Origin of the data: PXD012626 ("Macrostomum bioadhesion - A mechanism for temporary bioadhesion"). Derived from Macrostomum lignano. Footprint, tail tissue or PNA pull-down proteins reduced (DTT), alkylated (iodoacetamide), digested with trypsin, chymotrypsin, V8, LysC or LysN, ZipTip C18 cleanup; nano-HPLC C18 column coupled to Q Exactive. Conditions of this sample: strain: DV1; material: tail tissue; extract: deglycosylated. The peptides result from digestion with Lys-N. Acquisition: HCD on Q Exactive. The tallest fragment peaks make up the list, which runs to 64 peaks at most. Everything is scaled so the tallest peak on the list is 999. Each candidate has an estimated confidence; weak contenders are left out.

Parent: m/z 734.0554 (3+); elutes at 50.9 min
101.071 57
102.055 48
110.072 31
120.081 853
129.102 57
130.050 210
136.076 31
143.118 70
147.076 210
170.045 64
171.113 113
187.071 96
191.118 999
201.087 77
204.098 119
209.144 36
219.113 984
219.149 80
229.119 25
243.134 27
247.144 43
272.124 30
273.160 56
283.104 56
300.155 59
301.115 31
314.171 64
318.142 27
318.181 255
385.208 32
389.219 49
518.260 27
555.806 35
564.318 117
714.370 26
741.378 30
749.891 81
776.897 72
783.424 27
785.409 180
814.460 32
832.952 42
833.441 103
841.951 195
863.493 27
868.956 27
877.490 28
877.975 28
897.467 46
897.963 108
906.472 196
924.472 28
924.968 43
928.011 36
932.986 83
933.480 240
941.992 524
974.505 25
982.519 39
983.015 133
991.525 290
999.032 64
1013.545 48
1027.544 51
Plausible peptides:
  AFVAELAANADRLRGVVENGQ [99%]
Modified residues: none; Formula: C94H154N30O31; Matched intensity: 82%; Backbone bonds with an ion: 12 of 20; Order not fixed by the main ion series: A1-F2, N9-D11, R12-V17
Peak identities: 147.08 -> y1 +Q, 204.10 -> y2 +G, 318.14 -> y3 +N, 564.32 -> y10++, 714.37 -> y13++ +NAD, 749.89 -> y14++ +A, 785.41 -> y15++ +A, 841.95 -> y16++ +L, 906.47 -> y17++ +E, 991.53 -> y19++ +VA, 219.11 -> b2 +AF, 318.18 -> b3 +V, 389.22 -> b4 +A, 518.26 -> b5 +E, 877.49 -> b17++, 999.03 -> b19++ +EN, 1027.54 -> b20++ +G, 130.05 -> y1-NH3, 187.07 -> y2-NH3, 301.12 -> y3-NH3, 555.81 -> y10-NH3++, 741.38 -> y14-NH3++, 776.90 -> y15-NH3++, 832.95 -> y16-H2O++, 833.44 -> y16-NH3++, 897.47 -> y17-H2O++, 897.96 -> y17-NH3++, 932.99 -> y18-H2O++, 982.52 -> y19-H2O++, 983.02 -> y19-NH3++, 191.12 -> a2, 143.12 -> internal VA-CO, 171.11 -> internal VA, 201.09 -> internal AE, 219.15 -> internal FV-CO, 229.12 -> internal VE, 243.13 -> internal EL, 247.14 -> internal FV, 300.16 -> internal VAE, 314.17 -> internal AEL, 385.21 -> internal AELA, 101.07 -> imm. Q, 102.06 -> imm. E, 120.08 -> imm. F